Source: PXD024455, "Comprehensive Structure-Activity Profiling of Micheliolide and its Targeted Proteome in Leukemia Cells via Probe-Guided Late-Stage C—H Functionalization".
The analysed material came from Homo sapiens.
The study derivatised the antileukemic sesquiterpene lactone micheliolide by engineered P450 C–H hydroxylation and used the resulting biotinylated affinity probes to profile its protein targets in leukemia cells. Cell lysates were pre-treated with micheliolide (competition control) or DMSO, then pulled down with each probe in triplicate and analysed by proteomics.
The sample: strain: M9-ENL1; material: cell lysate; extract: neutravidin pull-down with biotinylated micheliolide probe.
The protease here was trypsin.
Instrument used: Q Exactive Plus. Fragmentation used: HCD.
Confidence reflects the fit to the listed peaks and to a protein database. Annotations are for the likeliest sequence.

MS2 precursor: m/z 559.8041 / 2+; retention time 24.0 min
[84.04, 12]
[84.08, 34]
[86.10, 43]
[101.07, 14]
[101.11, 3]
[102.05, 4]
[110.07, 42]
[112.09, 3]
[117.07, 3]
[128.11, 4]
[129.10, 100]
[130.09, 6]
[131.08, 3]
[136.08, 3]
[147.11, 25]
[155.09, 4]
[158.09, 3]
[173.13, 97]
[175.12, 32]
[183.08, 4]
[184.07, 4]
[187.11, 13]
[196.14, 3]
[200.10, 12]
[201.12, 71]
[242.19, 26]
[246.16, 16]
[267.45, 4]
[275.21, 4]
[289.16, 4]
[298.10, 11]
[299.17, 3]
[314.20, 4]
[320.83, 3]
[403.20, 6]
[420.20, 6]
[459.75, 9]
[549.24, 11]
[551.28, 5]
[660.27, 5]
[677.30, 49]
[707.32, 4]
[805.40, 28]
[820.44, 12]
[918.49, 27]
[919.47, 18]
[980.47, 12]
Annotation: 84.04 = imm. E-H2O, 84.08 = imm. K-NH3, 86.10 = imm. L/I, 101.07 = imm. Q, 101.11 = imm. K, 102.05 = imm. E, 112.09 = imm. R-NH3, 158.09 = y1-NH3, 173.13 = a2, 175.12 = y1, 201.12 = b2, 242.19 = int LK, 289.16 = y2, 314.20 = b3, 403.20 = y6++, 420.20 = y3, 459.75 = y7++, 549.24 = y4, 660.27 = y5-NH3, 677.30 = y5, 805.40 = y6, 918.49 = y7
Suggested sequence: TVLKQEMNR [99%]
Calculated monoisotopic mass: 1117.5914 Da; Precursor error: +2.0 ppm; Cleavages seen: 7 of 8; Neutral mass: 1117.594 Da; Stretches of unproven order: T1-V2